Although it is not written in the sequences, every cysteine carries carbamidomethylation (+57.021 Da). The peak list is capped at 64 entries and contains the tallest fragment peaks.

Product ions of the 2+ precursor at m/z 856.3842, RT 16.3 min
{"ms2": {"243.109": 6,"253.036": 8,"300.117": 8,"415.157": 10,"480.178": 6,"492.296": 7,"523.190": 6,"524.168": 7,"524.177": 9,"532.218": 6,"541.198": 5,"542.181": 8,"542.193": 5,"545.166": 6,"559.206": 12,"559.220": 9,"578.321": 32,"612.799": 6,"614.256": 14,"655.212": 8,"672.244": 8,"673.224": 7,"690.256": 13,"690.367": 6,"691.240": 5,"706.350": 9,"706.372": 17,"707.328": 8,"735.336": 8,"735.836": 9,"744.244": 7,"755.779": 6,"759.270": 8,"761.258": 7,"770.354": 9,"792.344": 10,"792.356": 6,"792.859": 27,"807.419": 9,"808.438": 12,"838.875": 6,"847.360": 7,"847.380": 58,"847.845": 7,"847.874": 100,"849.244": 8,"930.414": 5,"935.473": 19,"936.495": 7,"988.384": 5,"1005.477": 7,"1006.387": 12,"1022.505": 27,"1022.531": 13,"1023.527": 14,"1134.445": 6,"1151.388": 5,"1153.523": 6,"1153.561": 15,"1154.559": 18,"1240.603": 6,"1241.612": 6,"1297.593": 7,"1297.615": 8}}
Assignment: GANGDGSMSQTQSGSTVK [0.99]
Molecular formula: C65H110N22O30S | Intensity explained: 60% | Bond coverage: 10 of 17 | From protein: Protease 1 (P15636) | Termini: one end was not made by the enzyme | Order not fixed by the main ion series: G1-A2, G4-D5, S13-K18
Fragment matches:
mz,ion
578.321,y6
706.372,y7
807.419,y8
935.473,y9
1022.505,y10
1153.561,y11
1240.603,y12
1297.615,y13
735.336,y15++
792.356,y16++
243.109,b3
415.157,b5
559.206,b7
690.256,b8
1006.387,b11
1134.445,b12
1005.477,y10-NH3
541.198,b7-H2O
542.181,b7-NH3
672.244,b8-H2O
673.224,b8-NH3
759.270,b9-H2O
988.384,b11-H2O
847.380,p-H2O++
847.874,p-NH3++
735.836,y15++ isotope
1154.559,y11 isotope
1241.612,y12 isotope

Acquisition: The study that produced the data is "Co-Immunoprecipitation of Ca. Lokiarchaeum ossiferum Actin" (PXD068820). The sample was taken from Candidatus Lokiarchaeum ossiferum. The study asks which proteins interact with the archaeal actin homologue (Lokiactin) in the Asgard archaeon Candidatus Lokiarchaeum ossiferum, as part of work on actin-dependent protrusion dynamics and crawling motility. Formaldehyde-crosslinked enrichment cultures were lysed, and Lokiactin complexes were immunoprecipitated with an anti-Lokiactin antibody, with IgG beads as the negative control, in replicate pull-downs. Conditions of this sample: material: formaldehyde-crosslinked cell lysate; treatment: anti-Lokiactin antibody pull-down; extract: immunoprecipitation, on-bead digest. The peptides come from proteins digested with trypsin. Recorded on timsTOF HT.